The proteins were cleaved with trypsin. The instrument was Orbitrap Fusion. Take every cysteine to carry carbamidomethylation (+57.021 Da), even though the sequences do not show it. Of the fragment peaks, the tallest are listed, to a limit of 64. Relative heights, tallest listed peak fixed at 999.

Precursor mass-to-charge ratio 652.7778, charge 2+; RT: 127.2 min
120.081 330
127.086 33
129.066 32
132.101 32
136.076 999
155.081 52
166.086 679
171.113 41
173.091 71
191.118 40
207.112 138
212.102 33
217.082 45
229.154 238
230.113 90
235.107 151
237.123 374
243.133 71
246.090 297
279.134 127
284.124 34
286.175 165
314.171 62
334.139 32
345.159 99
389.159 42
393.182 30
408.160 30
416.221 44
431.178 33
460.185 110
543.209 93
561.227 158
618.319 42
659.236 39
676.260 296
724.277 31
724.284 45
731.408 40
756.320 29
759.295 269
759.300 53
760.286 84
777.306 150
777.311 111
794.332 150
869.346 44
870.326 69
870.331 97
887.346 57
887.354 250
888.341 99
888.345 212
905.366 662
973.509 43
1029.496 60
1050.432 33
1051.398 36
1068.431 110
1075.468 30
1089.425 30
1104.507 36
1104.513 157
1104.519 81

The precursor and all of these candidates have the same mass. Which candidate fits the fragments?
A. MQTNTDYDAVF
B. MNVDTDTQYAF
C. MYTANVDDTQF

MNVDTDTQYAF (B). Number of matched b and y ions: 1 for A, 10 for B and 1 for C.

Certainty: very high
Labelled peaks: {"120.081": "F immonium", "136.076": "Y immonium", "166.086": "y1", "207.112": "YA-CO internal", "212.102": "TQ-H2O internal", "217.082": "DT internal", "230.113": "TQ internal", "235.107": "YA internal", "237.123": "y2", "246.090": "b2", "345.159": "b3", "431.178": "VDTD internal", "460.185": "b4", "561.227": "b5", "659.236": "b6-NH3", "676.260": "b6", "759.295": "b7-H2O", "760.286": "b7-NH3", "777.306": "b7", "887.354": "b8-H2O", "888.341": "b8-NH3", "905.366": "b8", "1051.398": "b9-NH3", "1068.431": "b9"}